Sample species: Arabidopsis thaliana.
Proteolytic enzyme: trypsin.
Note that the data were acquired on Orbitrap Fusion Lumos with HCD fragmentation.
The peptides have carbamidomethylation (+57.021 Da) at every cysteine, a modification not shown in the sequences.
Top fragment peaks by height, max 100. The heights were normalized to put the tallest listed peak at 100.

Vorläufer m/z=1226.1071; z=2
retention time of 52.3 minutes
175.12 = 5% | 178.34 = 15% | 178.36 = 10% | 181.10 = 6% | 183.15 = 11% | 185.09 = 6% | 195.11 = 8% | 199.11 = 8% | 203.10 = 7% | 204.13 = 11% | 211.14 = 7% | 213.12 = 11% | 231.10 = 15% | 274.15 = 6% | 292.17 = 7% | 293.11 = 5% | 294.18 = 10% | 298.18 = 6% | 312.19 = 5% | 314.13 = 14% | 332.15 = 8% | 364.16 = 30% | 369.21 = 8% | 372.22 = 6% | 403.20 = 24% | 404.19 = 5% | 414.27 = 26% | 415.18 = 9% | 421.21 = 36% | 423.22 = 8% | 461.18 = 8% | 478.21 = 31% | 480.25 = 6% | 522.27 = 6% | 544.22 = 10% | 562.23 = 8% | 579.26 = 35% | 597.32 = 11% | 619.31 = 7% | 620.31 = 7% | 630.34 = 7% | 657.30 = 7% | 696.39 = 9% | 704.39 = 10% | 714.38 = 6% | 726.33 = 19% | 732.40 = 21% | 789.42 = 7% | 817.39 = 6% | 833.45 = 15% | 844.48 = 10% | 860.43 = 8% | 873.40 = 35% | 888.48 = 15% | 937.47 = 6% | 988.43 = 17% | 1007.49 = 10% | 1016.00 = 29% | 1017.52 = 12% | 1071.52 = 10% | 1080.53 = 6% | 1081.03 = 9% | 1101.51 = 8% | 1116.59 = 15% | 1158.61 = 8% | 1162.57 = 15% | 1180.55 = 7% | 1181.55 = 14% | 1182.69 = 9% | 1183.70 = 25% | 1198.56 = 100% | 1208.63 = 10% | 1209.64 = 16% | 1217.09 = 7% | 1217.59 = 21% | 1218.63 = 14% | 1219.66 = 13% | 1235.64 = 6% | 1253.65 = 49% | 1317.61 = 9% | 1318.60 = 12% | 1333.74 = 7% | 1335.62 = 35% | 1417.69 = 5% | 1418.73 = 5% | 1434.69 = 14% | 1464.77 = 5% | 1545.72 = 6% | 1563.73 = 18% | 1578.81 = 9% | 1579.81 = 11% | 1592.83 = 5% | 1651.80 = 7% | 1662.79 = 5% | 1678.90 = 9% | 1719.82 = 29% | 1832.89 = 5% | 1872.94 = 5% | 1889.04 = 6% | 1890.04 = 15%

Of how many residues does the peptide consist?
21 residues long.

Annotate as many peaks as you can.
y2: 204.13
y3: 364.16
y4: 478.21
y5: 579.26
y6: 726.33
y7: 873.40
y8: 988.43
y9: 1101.51
y10: 1198.56
y11: 1335.62
y12: 1434.69
y13: 1563.73
y14: 1662.79
y15: 1719.82
y16: 1832.89
y18++: 1016.00
y19++: 1080.53
b2: 292.17
b3: 421.21
b5: 619.31
b6: 732.40
b7: 789.42
b8: 888.48
b9: 1017.52
b10: 1116.59
b11: 1253.65
b14: 1578.81
b16: 1872.94
y4-NH3: 461.18
y5-NH3: 562.23
y10-H2O: 1180.55
y11-H2O: 1317.61
y11-NH3: 1318.60
y13-H2O: 1545.72
y18-NH3++: 1007.49
y19-H2O++: 1071.52
b2-H2O: 274.15
b3-H2O: 403.20
b6-H2O: 714.38
b11-H2O: 1235.64
a6: 704.39
precursor-H2O++: 1217.09
precursor-NH3++: 1217.59
PT-H2O internal: 181.10
PL-CO internal: 183.15
PT internal: 199.11
PL internal: 211.14
YE internal: 293.11
PTI-H2O internal: 294.18
PTI internal: 312.19
PTIG internal: 369.21
PTIGVE internal: 597.32
PLDFF internal: 620.31
y19++ isotope: 1081.03
b14 isotope: 1579.81

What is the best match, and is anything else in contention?
1. KYEPTIGVEVHPLDFFTNCGK: 99%

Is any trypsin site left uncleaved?
The sequence shows 1: after K1.

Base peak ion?
The ion y10 gives the peak at m/z 1198.56; it corresponds to the last 10 residues (PLDFFTNCGK), charge 1+.